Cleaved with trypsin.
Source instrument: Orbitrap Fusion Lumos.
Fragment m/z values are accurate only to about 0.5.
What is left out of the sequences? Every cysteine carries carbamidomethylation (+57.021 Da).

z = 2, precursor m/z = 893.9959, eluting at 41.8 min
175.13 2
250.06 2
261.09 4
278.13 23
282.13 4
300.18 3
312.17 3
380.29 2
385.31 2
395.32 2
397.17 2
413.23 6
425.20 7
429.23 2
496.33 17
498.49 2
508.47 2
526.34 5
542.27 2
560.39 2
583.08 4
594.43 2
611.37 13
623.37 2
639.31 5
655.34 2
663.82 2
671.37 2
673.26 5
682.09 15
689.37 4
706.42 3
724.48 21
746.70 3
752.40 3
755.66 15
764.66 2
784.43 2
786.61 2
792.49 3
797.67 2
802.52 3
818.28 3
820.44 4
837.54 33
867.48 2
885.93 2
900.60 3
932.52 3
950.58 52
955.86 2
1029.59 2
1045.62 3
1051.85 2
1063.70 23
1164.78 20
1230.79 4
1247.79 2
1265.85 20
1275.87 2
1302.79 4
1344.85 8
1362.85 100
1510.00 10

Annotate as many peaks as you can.
mz,ion
175.13,y_1+ +R
312.17,y_2+ +H
496.33,y_4+ +AL
611.37,y_5+ +D
837.54,y_7+ +LL
1063.70,y_9+ +IL
1164.78,y_10+ +T
583.08,y_10++
1265.85,y_11+ +T
1362.85,y_12+ +P
682.09,y_12++
1510.00,y_13+ +F
755.66,y_13++
278.13,b_2+ +YN
425.20,b_3+ +F
623.37,b_5+ +PT
1247.79,y_11-H2O+
261.09,b_2-NH3+
932.52,b_8-H2O+
397.17,a_3+
724.48,y_6+ or b_6+
950.58,y_8+ or b_8+

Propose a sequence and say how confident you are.
#1 YNFPTTILLLDALHR | confident, 99%

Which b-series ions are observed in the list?
b2, b3 and b5.

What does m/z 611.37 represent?
m/z 611.37 is y_5+: the last 5 residues (DALHR), charge 1+.

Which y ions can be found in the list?
y1, y2, y4, y5, y7, y9, y10, y11, y12 and y13.